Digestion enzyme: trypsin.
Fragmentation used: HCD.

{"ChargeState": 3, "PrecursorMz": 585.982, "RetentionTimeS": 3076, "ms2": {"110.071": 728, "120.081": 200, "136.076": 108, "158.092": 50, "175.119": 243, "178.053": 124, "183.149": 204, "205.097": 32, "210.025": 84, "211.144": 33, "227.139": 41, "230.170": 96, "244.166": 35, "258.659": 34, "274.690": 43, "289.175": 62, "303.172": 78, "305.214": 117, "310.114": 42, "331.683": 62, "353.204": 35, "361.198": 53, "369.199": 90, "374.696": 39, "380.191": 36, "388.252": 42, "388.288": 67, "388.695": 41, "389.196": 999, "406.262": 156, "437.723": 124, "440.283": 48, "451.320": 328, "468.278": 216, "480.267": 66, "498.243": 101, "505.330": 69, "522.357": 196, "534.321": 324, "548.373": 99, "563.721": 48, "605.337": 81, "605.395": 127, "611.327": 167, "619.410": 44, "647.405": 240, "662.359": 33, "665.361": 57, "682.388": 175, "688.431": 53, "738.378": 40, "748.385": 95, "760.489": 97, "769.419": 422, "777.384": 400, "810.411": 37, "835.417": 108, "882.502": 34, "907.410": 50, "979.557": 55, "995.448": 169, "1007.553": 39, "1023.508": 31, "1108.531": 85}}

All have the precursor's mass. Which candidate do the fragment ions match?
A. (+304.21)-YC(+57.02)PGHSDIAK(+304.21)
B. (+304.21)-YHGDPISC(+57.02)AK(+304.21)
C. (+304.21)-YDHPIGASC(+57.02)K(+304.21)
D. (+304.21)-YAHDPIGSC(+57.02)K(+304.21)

(+304.21)-YHGDPISC(+57.02)AK(+304.21) (B). For the b and y ions, the match counts are 3 for A, 14 for B, 3 for C and 2 for D.

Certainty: very high, 99%
Labelled peaks: 110.071 [Imm-H], 136.076 [Imm-Y], 183.149 [internal PI-CO], 211.144 [internal PI], 303.172 [b2(2+)], 305.214 [whole tag], 310.114 [internal HGD], 331.683 [b3(2+)], 380.191 [b4-H2O(2+)], 389.196 [b4(2+)], 437.723 [b5(2+)], 440.283 [a1], 451.320 [y1], 468.278 [b1], 505.330 [y2-NH3], 522.357 [y2], 605.337 [b2], 662.359 [b3], 665.361 [y3-NH3], 682.388 [y3], 769.419 [y4], 777.384 [b4], 882.502 [y5], 979.557 [y6]